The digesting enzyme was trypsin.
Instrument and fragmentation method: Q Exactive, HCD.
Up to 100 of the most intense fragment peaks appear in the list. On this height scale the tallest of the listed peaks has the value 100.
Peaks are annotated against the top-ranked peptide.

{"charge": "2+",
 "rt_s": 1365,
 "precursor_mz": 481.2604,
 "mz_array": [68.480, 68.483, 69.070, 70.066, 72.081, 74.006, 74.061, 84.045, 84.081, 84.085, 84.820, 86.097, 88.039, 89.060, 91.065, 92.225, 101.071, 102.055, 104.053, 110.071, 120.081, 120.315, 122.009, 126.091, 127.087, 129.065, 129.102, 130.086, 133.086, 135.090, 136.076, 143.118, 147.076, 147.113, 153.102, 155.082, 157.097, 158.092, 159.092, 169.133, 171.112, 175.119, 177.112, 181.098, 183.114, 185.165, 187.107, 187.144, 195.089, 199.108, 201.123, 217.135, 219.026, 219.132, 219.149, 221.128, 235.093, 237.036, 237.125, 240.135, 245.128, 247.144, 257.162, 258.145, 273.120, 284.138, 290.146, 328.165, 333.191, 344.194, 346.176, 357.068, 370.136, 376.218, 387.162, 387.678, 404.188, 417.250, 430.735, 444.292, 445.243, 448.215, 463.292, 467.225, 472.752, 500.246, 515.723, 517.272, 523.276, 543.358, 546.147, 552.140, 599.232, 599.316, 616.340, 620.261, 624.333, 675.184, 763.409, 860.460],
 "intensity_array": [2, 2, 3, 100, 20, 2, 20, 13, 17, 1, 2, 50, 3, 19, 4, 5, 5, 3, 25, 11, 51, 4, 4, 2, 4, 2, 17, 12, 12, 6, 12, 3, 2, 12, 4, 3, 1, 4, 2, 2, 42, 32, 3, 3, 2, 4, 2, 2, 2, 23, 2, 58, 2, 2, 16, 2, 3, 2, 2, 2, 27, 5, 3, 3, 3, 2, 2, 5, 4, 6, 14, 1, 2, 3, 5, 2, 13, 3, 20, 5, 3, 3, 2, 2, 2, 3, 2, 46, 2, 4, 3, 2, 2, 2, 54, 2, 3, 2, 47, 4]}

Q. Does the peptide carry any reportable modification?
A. No.

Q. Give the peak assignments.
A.
70.066 → P immonium
72.081 → V immonium
74.061 → a1
86.097 → L/I immonium
88.039 → D immonium
120.081 → F immonium
158.092 → y1-NH3
171.112 → a2
175.119 → y1
181.098 → b2-H2O
199.108 → b2
217.135 → internal PF-CO
219.149 → internal FV-CO
245.128 → internal PF
247.144 → internal FV
273.120 → y2-NH3
290.146 → y2
328.165 → b3-H2O
344.194 → internal PFV
346.176 → b3
387.162 → y3-NH3
404.188 → y3
417.250 → a4
430.735 → y7++
445.243 → b4
500.246 → y4-NH3
517.272 → y4
599.316 → y5-NH3
616.340 → y5
763.409 → y6
860.460 → y7

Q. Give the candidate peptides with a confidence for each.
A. TPFVLNDR - 0.99

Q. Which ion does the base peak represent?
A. The peak at m/z 70.066 belongs to P immonium, i.e. the immonium ion of proline.

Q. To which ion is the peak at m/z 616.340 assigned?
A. m/z 616.340 is identified as y5, representing the last 5 residues (VLNDR), charge 1+.

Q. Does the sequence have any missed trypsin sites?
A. None present.